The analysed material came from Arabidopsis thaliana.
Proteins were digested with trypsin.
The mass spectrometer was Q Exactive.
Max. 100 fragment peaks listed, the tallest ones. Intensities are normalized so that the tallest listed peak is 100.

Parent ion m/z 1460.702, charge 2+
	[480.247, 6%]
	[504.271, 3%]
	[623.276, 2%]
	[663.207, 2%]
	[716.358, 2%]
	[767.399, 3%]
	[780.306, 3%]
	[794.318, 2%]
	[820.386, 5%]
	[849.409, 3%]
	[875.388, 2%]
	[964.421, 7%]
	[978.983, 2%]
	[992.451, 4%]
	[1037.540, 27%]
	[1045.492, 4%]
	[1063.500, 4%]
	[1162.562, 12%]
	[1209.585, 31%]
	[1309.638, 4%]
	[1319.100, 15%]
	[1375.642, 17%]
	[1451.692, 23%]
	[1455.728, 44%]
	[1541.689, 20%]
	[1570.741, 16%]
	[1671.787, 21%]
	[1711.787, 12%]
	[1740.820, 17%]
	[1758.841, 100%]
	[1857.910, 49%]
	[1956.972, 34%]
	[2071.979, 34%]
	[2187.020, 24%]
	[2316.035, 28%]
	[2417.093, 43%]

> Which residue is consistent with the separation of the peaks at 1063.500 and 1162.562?
The interval measures 99.062 and matches valine (V), residue mass 99.068.

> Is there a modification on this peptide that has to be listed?
The answer is no.

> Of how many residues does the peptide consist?
It has 27 residues.

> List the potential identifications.
GILGYTEDDVVSTDFVGDNRSSIFDAK
Certainty: near certain, 99%

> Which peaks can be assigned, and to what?
480.247 y4
716.358 b7-H2O
767.399 y7
849.409 b8
964.421 b9
978.983 y18++
1037.540 y9
1045.492 b10-H2O
1063.500 b10
1162.562 b11
1209.585 y11
1319.100 y24++
1375.642 y25++
1451.692 precursor-H2O++
1455.728 y13
1570.741 y14
1671.787 y15
1711.787 b16
1740.820 y16-H2O
1758.841 y16
1857.910 y17
1956.972 y18
2071.979 y19
2187.020 y20
2316.035 y21
2417.093 y22

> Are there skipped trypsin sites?
1 left uncut: after R20.

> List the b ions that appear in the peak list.
b8, b9, b10, b11 and b16.

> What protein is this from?
Glyceraldehyde-3-phosphate dehydrogenase GAPC2, cytosolic (GAPC2, Q9FX54), residues 276 to 302; the same sequence is also encoded elsewhere (other genes: 7).